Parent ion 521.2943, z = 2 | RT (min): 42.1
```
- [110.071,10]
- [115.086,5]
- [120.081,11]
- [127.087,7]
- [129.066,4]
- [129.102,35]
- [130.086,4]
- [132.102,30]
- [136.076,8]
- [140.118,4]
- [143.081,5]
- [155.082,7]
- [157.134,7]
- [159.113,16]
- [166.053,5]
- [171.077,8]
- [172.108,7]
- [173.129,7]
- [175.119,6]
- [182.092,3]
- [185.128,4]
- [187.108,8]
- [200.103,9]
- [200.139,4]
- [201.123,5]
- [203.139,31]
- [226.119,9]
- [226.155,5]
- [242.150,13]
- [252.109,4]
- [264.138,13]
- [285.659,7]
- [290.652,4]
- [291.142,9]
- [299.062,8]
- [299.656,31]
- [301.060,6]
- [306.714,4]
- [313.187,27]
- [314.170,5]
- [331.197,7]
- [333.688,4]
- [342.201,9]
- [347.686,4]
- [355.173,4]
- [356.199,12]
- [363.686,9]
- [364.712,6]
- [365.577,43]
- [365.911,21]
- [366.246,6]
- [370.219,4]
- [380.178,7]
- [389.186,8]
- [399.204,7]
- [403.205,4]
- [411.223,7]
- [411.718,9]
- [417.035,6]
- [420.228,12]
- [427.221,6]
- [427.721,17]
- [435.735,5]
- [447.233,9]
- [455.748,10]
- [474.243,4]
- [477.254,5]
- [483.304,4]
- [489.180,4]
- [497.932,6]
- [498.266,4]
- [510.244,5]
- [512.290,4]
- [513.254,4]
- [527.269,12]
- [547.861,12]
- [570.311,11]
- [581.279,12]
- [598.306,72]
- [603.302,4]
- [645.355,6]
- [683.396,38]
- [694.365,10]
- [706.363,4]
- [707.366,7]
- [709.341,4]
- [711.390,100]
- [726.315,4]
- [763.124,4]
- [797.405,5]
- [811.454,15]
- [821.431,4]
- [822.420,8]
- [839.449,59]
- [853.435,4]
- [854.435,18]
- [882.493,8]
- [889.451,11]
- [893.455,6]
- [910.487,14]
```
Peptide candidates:
#1 QRNQAIQAL	near certain
Mods: none | Formula: C43H76N16O14 | Theoretical neutral mass: 1040.5727 Da | Error: +1.3 ppm | Backbone bonds with an ion: 5 of 8 | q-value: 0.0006 | Protein: Ubiquitin carboxyl-terminal hydrolase 13 (USP13, Q92995) | Protein positions: 742-750 | Taxon: Homo sapiens | Observed mass: 1040.574 Da
Peak identities:
132.102,y1
203.139,y2
331.197,y3
527.269,b4
264.138,b4²⁺
598.306,b5
299.656,b5²⁺
711.390,b6
356.199,b6²⁺
839.449,b7
420.228,b7²⁺
910.487,b8
455.748,b8²⁺
185.128,y2-H2O
313.187,y3-H2O
314.170,y3-NH3
510.244,b4-NH3
581.279,b5-NH3
290.652,b5-H2O²⁺
291.142,b5-NH3²⁺
694.365,b6-NH3
347.686,b6-NH3²⁺
821.431,b7-H2O
822.420,b7-NH3
411.223,b7-H2O²⁺
411.718,b7-NH3²⁺
893.455,b8-NH3
447.233,b8-NH3²⁺
570.311,a5
683.396,a6
811.454,a7
882.493,a8
512.290,precursor-H2O²⁺
172.108,internal QA-CO
200.103,internal QA
242.150,internal IQ

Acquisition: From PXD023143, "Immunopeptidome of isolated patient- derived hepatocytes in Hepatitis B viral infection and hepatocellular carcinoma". Sample origin: Homo sapiens. HLA-I immunoprecipitation from isolated hepatocytes; peptides eluted with 0.15% TFA, 10 kDa filtered, C18/HLB desalted; nanoLC (50 cm C18, 2 h gradient) on Orbitrap Fusion Lumos, positive mode, DDA with HCD fragmentation. The sample: extract: HLA-I bound peptides (immunoprecipitation). Prep note: protease digestion skipped. MS instrument: Orbitrap Fusion Lumos | fragmentation: HCD.